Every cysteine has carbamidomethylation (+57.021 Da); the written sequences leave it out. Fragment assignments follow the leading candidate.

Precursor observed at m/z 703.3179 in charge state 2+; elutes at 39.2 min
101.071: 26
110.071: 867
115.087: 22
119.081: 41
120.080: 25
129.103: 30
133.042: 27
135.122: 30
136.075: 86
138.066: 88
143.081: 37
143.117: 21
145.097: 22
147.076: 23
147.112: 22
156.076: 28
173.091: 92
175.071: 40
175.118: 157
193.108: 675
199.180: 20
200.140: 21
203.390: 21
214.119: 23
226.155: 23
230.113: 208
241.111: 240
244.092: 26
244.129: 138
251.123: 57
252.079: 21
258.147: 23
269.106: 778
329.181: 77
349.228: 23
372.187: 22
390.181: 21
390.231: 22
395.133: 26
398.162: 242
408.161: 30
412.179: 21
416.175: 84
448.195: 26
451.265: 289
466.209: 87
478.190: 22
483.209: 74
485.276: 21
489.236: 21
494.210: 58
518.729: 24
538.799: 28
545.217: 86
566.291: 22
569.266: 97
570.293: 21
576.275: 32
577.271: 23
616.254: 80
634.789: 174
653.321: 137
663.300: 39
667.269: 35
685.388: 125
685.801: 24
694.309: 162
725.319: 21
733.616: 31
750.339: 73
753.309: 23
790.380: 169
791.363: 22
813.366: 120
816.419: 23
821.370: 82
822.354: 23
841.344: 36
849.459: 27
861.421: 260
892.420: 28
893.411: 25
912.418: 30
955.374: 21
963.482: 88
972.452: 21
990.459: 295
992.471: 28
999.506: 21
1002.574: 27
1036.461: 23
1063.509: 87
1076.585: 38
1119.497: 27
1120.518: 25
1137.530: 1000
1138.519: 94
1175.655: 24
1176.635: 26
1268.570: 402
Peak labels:
- 1137.53: y9
- 110.07: imm. H
- 269.11: b2
- 1268.57: y10
- 990.46: y8
- 451.27: y3
- 861.42: y7
- 398.16: b3-H2O
- 241.11: a2
- 634.79: y10++
- 790.38: y6
- 694.31: prec-H2O++
- 175.12: y1
- 653.32: y5
- 569.27: y9++
- 545.22: b4
- 136.08: imm. Y
- 416.18: b3
- 616.25: b5
- 408.16: internal MFE
- 120.08: imm. F
- 753.31: b6
- 478.19: b8++
- 566.29: y4
- 972.45: y8-H2O
- 955.37: b8
- 725.32: a6
Rank 1: HMFEAHSDYIR - almost certain, 99%
Formula: C62H88N18O18S
Theoretical neutral mass: 1404.6245 Da
Share of listed intensity explained: 61%
Protein match: Coatomer subunit beta' (COPB2, P35606)
Position in protein: 93-103

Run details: Taxonomy: Homo sapiens. Experimental condition: strain: HCA2-hTert; material: primary fibroblasts; genotype: ATG7 knockout; treatment: heavy SILAC labeling (13C6 Arg, 13C6 Lys); time: 2 days of labeling; medium: SILAC MEM with 15% dialyzed FBS; setting: confluent quiescent culture. Ion dissociation was performed by HCD.